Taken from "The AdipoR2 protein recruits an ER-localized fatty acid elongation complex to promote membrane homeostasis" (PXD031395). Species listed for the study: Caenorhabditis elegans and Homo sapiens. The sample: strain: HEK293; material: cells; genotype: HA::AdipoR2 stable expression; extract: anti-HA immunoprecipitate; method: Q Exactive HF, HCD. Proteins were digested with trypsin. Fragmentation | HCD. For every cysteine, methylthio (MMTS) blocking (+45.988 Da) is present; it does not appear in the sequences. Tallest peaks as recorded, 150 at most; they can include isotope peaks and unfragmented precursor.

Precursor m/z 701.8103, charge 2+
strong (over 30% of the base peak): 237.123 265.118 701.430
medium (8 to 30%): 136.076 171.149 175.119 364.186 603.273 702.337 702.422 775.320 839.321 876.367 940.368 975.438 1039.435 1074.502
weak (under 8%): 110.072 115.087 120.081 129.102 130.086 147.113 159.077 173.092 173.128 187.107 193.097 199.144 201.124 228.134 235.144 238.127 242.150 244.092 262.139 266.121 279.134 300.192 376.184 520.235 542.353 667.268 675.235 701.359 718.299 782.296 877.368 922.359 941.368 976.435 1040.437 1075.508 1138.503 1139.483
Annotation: 147.11 = y1 +K; 262.14 = y2 +D; 376.18 = y3 +N; 520.24 = y5 +GS; 667.27 = y6 +M(ox); 782.30 = y7 +N(deam); 839.32 = y8 +G; 940.37 = y9 +T; 1039.44 = y10 +V; 1138.50 = y11 +V; 265.12 = b2 +TY; 364.19 = b3 +V; 129.10 = y1-H2O; 130.09 = y1-NH3; 603.27 = y6-CH4SO; 718.30 = y7-CH4SO; 775.32 = y8-CH4SO; 876.37 = y9-CH4SO; 922.36 = y9-H2O; 975.44 = y10-CH4SO; 1074.50 = y11-CH4SO; 237.12 = a2; 159.08 = internal TG; 171.15 = internal VV-CO; 173.13 = internal VT-CO; 199.14 = internal VV; 201.12 = internal VT; 300.19 = internal VVT; 136.08 = imm Y; 238.13 = a2 13C; 266.12 = b2 13C; 877.37 = y9-CH4SO 13C; 941.37 = y9 13C; 976.44 = y10-CH4SO 13C; 1040.44 = y10 13C; 1075.51 = y11-CH4SO 13C
Best match: TYVVTGN(deam)M(ox)GSNDK [confident]
Elemental formula: C57H91N15O24S
Mass error: -1.5 ppm
Matched intensity: 78%
Bond coverage: 10 of 12
Protein: Desmoglein-1 (DSG1, Q02413)